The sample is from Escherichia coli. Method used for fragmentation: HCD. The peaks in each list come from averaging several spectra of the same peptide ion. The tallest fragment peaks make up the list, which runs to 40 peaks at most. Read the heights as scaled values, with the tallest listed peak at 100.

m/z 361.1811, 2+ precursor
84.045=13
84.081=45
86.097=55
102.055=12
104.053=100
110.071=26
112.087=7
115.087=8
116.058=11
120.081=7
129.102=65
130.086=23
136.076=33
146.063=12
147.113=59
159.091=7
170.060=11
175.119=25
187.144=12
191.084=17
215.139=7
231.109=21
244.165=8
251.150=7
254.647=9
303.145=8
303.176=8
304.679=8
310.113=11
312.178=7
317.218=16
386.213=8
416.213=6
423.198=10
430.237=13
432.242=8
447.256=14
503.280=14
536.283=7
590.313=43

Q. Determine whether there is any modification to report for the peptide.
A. No, none to report.

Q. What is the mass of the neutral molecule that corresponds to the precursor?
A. 720.348 Da [(m/z − 1.00728) × 2].

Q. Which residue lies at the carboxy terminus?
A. Lysine, written K.

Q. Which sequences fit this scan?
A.
  MSADGIK (prob. 99%)

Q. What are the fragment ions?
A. immonium M 104.05; y1-H2O 129.10; y1 147.11; immonium L/I 86.10; immonium K-NH3 84.08; y6 590.31; y1-NH3 130.09; a2 191.08; y3 317.22; y5 503.28; y4 432.24